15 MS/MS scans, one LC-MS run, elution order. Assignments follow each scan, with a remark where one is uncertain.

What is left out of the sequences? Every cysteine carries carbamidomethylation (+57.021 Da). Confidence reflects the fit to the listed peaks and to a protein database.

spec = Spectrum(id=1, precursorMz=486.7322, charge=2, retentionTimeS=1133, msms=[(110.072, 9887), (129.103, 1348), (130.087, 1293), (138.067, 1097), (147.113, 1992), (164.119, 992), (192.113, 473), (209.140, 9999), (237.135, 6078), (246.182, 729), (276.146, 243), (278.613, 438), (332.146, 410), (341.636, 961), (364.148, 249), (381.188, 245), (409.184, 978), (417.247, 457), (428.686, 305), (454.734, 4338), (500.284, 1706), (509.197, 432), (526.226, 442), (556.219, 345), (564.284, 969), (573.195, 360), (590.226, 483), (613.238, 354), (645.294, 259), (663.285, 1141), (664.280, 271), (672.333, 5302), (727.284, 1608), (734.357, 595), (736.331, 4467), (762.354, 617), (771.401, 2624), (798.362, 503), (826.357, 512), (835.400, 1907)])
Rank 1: HVGDM[Oxidation]GNVK
P(correct): 99%
Alternatives: none close
Matched peaks:
y1: 147.113
y2: 246.182
y4: 417.247
y5: 564.284
y7: 736.331
y8: 835.400
b2: 237.135
b4: 409.184
b5: 556.219
b5^2: 278.613
b6: 613.238
b7: 727.284
b7^2: 364.148
b8: 826.357
y1-H2O: 129.103
y1-NH3: 130.087
y5-CH4SO: 500.284
y7-CH4SO: 672.333
y8-CH4SO: 771.401
b3-H2O: 276.146
b7-CH4SO: 663.285
b8-CH4SO: 762.354
a2: 209.140
a4: 381.188
a8: 798.362
precursor-CH4SO^2: 454.734
immonium H: 110.072

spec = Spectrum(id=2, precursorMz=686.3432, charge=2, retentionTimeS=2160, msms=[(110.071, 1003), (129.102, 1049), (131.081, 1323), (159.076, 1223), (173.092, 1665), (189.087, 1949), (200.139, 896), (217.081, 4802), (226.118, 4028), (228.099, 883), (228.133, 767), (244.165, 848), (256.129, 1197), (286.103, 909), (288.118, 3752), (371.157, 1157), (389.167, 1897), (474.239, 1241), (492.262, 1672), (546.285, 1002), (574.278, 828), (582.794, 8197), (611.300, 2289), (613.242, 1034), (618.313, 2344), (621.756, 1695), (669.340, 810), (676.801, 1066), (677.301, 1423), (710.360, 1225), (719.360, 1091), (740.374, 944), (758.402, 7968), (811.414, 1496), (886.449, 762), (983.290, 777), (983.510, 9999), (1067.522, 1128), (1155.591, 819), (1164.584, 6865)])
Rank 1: SEATPQPATSASPK
P(correct): 90%
Alternatives: none close
Matched peaks:
y2: 244.165
y8: 758.402
y9: 886.449
y10: 983.510
y10^2: 492.262
y12: 1155.591
b2: 217.081
b3: 288.118
b4: 389.167
y1-H2O: 129.102
y11-NH3: 1067.522
b4-H2O: 371.157
a2: 189.087
int. AT: 173.092
int. PQ: 226.118
int. ASP: 256.129
Apparently also in the isolation window: GTSDTSATTAPGAQTVHNQGR (3+, m/z 686.33): b2 159.076, y4 474.239, y5 611.300, y7 811.414, y11 1164.584

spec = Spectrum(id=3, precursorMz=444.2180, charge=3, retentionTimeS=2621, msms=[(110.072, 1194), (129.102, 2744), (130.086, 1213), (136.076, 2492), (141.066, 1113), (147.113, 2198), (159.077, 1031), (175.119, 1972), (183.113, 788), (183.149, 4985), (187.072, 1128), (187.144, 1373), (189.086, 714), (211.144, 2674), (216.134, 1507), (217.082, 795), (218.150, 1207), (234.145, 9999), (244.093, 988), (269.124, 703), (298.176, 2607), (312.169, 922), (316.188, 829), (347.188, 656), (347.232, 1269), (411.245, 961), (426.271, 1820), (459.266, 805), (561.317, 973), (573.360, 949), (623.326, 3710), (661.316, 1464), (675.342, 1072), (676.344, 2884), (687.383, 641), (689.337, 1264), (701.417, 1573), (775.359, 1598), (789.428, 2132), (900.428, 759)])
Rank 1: LTSENYPDVHR
P(correct): 90%
Alternatives: none close
Matched peaks:
y1: 175.119
y3: 411.245
y5: 623.326
y5^2: 312.169
y7: 900.428
a2: 187.144
immonium H: 110.072
immonium Y: 136.076

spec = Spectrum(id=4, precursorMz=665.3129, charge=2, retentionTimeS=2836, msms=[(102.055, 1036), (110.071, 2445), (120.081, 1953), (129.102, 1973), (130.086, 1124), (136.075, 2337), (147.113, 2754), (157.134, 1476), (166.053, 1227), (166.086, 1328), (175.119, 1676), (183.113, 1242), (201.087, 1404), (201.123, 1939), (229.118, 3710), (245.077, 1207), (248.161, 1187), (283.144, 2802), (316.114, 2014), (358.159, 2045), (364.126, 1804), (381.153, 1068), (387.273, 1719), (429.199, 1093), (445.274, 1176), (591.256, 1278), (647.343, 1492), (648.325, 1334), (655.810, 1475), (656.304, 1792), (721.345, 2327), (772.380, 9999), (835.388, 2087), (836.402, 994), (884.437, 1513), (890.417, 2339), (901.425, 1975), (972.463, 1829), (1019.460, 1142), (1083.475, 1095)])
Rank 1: LDEAEPDDVQAK
P(correct): 99%
Alternatives: none close
Matched peaks:
y1: 147.113
y4: 445.274
y7: 772.380
y8: 901.425
y9: 972.463
b2: 229.118
b3: 358.159
b4: 429.199
y1-H2O: 129.102
y1-NH3: 130.086
a2: 201.123
precursor-H2O^2: 656.304
int. DEA: 316.114
immonium E: 102.055

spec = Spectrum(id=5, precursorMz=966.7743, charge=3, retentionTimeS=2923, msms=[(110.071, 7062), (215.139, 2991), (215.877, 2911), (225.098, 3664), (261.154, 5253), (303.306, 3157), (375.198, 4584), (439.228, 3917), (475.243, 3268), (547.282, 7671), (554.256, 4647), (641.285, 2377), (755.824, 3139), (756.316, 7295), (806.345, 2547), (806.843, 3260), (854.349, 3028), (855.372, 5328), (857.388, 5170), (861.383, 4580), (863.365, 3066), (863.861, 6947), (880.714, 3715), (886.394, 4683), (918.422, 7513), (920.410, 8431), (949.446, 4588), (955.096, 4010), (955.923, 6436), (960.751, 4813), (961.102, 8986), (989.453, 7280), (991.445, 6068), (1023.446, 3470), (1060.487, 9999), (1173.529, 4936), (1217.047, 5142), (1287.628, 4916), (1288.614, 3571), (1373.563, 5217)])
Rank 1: LESHSSDVSASASDHTNIAAGGAADATNNK
P(correct): 90%
Alternatives: none close
Matched peaks:
y2: 261.154
y3: 375.198
y5: 547.282
y10: 918.422
y11: 989.453
y12: 1060.487
y14: 1287.628
b5: 554.256
b6: 641.285
b7: 756.316
b8: 855.372
b14: 1373.563
b15^2: 755.824
b16^2: 806.345
b17^2: 863.365
b17-H2O^2: 854.349
a2: 215.139
precursor-H2O^3: 960.751
precursor-NH3^3: 961.102
int. SH: 225.098
immonium H: 110.071
b16^2 isotope: 806.843

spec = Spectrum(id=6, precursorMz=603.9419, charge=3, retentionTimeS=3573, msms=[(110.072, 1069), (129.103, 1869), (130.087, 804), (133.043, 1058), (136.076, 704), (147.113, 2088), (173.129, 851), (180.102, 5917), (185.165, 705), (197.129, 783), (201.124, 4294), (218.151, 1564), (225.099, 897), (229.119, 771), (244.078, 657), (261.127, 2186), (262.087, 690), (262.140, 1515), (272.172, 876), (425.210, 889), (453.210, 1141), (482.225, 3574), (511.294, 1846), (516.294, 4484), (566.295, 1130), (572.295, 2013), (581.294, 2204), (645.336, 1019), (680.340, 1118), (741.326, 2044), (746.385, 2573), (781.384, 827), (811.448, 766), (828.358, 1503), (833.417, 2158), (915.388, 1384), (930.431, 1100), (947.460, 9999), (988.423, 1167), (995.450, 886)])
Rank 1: DLSHINTNSSCVGYDK
P(correct): 99%
Alternatives: none close
Matched peaks:
y1: 147.113
y2: 262.140
y4: 482.225
y5: 581.294
y6: 741.326
y7: 828.358
y8: 915.388
b2: 229.119
b4: 453.210
b5: 566.295
b6: 680.340
b7: 781.384
y1-H2O: 129.103
y1-NH3: 130.087
a2: 201.124
immonium H: 110.072
immonium C(cam): 133.043
immonium Y: 136.076
Apparently also in the isolation window: LM[Oxidation]NSTEPFPR (2+, m/z 604.29): b2 261.127, y2 272.172, y4 516.294, y5 645.336, y6 746.385, y7 833.417, y8 947.460

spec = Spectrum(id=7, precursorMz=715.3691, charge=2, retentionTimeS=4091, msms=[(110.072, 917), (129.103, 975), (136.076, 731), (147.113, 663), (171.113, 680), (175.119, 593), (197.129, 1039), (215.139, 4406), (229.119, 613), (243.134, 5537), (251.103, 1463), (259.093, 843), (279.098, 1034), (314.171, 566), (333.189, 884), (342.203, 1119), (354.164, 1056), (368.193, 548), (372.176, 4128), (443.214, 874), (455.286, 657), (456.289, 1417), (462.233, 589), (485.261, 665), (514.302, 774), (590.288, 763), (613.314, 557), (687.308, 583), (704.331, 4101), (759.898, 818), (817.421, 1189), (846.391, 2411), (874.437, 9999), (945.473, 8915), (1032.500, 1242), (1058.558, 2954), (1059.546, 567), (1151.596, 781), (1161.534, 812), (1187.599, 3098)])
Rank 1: LEELAGINQEASR
P(correct): 99%
Alternatives: none close
Matched peaks:
y1: 175.119
y3: 333.189
y4: 462.233
y5: 590.288
y6: 704.331
y7: 817.421
y8: 874.437
y9: 945.473
y10: 1058.558
y11: 1187.599
b2: 243.134
b3: 372.176
b4: 485.261
b6: 613.314
y6-NH3: 687.308
b3-H2O: 354.164
a2: 215.139
int. GI: 171.113
int. EE: 259.093
int. ELA: 314.171
int. EELA: 443.214

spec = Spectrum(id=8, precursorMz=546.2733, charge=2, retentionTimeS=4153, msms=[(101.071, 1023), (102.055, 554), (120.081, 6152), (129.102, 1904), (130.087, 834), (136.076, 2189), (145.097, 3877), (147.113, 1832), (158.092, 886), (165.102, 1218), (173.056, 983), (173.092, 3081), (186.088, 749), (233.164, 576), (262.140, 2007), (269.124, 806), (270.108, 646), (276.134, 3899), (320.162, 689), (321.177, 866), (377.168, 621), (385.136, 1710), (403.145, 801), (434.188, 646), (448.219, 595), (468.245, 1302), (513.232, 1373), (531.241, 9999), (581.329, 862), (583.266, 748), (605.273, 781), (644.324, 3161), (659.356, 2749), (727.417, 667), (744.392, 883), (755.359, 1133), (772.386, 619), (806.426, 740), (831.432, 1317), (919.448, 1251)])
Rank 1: TAFQIPGDDK
P(correct): 99%
Alternatives: none close
Matched peaks:
y1: 147.113
y2: 262.140
y3: 377.168
y4: 434.188
y5: 531.241
y6: 644.324
y7: 772.386
y8: 919.448
b2: 173.092
b3: 320.162
b4: 448.219
y1-H2O: 129.102
y1-NH3: 130.087
y5-H2O: 513.232
y7-NH3: 755.359
a2: 145.097
int. PGD: 270.108
int. FQ: 276.134
int. PGDD: 385.136
immonium Q: 101.071
immonium F: 120.081
Apparently also in the isolation window: DGSSYIFSSK (2+, m/z 545.76): b2 173.056, y3 321.177, y4 468.245, y5 581.329, y6 744.392

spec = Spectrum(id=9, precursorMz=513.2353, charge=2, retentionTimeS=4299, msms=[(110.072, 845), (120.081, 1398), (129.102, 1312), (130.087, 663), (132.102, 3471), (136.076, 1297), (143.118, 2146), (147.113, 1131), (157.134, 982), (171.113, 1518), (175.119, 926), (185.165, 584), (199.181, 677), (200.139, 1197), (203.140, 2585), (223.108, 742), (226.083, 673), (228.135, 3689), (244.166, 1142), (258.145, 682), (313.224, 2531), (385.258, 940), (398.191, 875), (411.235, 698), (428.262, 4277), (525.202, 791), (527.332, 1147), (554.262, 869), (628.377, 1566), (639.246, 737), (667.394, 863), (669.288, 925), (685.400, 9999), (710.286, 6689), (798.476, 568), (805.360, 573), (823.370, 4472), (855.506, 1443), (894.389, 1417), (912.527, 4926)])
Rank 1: ENLDFMEK
P(correct): 90%
Alternatives: none close
Matched peaks:
y1: 147.113
y4: 554.262
y5: 669.288
y1-H2O: 129.102
y1-NH3: 130.087
y2-H2O: 258.145
b2-H2O: 226.083
immonium F: 120.081

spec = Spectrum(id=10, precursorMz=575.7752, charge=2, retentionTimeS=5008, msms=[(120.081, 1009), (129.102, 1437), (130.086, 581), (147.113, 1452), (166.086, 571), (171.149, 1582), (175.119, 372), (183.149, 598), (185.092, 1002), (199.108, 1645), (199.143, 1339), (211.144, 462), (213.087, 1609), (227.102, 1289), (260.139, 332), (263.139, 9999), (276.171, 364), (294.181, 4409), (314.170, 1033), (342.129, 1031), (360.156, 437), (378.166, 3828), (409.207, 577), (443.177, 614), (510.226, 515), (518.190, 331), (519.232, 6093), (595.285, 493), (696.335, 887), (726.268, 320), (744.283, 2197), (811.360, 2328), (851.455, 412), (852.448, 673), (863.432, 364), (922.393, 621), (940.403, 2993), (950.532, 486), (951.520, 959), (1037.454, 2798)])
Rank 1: IPEDTWDFK
P(correct): 99%
Alternatives: none close
Matched peaks:
y1: 147.113
y2: 294.181
y3: 409.207
y4: 595.285
y5: 696.335
y6: 811.360
y7: 940.403
y8: 1037.454
y8^2: 519.232
b2: 211.144
y1-H2O: 129.102
y1-NH3: 130.086
y2-H2O: 276.171
y7-H2O: 922.393
y8-H2O^2: 510.226
a2: 183.149
int. PE-CO: 199.108
int. PE: 227.102
int. PED: 342.129
int. PEDT: 443.177
int. DTWD: 518.190
int. PEDTWD: 744.283
immonium F: 120.081

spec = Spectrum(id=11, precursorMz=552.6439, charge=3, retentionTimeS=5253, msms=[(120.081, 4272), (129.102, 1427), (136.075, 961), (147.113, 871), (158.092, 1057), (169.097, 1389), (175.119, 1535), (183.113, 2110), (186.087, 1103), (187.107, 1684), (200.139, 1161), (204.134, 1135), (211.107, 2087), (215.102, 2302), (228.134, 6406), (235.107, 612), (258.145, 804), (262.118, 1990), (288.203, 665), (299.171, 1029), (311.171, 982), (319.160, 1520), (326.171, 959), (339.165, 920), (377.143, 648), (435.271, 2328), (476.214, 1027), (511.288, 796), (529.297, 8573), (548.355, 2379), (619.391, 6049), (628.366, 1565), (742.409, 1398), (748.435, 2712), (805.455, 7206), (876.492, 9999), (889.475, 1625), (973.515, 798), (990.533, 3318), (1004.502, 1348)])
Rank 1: SGLVPAQFIEPVRDK
P(correct): 50%
Alternatives: none close
Matched peaks:
y1: 147.113
b3: 258.145
y1-H2O: 129.102
y5-NH3^2: 299.171
immonium F: 120.081

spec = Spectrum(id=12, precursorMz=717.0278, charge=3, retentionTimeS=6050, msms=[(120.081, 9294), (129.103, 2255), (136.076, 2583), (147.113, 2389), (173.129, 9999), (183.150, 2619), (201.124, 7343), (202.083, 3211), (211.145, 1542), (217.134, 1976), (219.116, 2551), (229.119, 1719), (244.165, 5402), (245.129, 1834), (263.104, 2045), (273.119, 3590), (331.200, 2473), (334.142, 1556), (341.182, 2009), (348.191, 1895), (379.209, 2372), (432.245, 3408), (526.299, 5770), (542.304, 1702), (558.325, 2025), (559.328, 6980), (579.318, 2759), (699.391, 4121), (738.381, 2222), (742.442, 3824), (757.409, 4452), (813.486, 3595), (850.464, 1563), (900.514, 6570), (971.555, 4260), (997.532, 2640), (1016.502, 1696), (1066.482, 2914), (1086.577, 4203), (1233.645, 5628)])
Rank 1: FPLEIRPFYTM[Oxidation]PDPANPK
P(correct): 90%
Alternatives: none close
Matched peaks:
y1: 147.113
y2: 244.165
y5: 526.299
y7: 738.381
b2: 245.129
y1-H2O: 129.103
y3-NH3: 341.182
a2: 217.134
immonium F: 120.081
immonium Y: 136.076

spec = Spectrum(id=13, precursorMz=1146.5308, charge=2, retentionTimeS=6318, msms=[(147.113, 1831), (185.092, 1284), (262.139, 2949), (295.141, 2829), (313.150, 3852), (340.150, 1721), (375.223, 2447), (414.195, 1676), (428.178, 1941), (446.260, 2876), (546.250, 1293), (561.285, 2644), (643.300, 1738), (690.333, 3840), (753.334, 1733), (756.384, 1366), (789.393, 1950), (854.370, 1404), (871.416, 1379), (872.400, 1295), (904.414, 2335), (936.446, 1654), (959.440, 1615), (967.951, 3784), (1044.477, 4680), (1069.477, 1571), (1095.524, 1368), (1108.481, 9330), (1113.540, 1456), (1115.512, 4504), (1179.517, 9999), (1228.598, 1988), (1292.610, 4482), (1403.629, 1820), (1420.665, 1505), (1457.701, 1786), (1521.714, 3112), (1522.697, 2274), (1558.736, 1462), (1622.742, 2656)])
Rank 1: EIDPSQTTQLAGM[Oxidation]DVEDALDK
P(correct): 99%
Alternatives: none close
Matched peaks:
y1: 147.113
y2: 262.139
y3: 375.223
y4: 446.260
y5: 561.285
y6: 690.333
y7: 789.393
y8: 904.414
y10: 1108.481
y11: 1179.517
y12: 1292.610
y13: 1420.665
y14: 1521.714
y15: 1622.742
y18^2: 967.951
b8: 872.400
b10: 1113.540
y10-CH4SO: 1044.477
y12-CH4SO: 1228.598
y13-NH3: 1403.629
y14-CH4SO: 1457.701
y18-NH3^2: 959.440
b3-H2O: 340.150
b7-H2O: 753.334
b10-H2O: 1095.524
int. PS: 185.092
int. PSQ-H2O: 295.141
int. PSQ: 313.150
int. PSQT: 414.195
int. DPSQ: 428.178
int. PSQTTQ: 643.300

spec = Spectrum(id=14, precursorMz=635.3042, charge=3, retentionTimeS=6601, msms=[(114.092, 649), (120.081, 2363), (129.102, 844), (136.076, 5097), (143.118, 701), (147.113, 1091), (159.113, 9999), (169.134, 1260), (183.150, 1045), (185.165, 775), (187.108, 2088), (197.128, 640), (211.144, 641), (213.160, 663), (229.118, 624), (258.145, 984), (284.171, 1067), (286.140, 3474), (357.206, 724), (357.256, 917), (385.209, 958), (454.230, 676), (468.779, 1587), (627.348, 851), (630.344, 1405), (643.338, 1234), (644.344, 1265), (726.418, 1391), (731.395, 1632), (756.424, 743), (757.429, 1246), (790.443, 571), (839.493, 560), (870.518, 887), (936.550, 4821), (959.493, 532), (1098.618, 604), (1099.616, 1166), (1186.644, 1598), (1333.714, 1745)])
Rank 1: EYFQDVYDLTGSEPIK
P(correct): 90%
Alternatives: none close
Matched peaks:
y1: 147.113
y6: 630.344
y7: 731.395
y9: 959.493
y1-H2O: 129.102
immonium F: 120.081
immonium Y: 136.076

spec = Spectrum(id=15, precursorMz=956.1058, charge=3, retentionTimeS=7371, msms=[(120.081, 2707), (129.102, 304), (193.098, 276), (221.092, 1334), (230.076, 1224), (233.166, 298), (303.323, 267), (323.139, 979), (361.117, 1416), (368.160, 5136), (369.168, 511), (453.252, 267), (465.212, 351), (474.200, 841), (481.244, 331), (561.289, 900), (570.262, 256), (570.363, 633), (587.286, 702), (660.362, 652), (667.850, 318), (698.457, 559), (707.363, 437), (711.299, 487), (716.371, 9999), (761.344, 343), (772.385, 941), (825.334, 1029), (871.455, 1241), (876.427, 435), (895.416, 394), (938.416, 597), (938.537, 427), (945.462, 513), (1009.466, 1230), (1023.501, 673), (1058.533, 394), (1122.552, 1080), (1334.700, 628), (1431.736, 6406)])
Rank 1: DNMLLVDDAINDDNSVIAINSNTM[Oxidation]DK
P(correct): 90%
Alternatives: none close
Matched peaks:
y6: 711.299
y7: 825.334
y8: 938.416
y9: 1009.466
y10: 1122.552
b2: 230.076
b3: 361.117
b4: 474.200
b5: 587.286
y1-H2O: 129.102
y7-CH4SO: 761.344
y9-CH4SO: 945.462
b5-NH3: 570.262

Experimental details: The digest was prepared with trypsin. How were the ions fragmented? By HCD.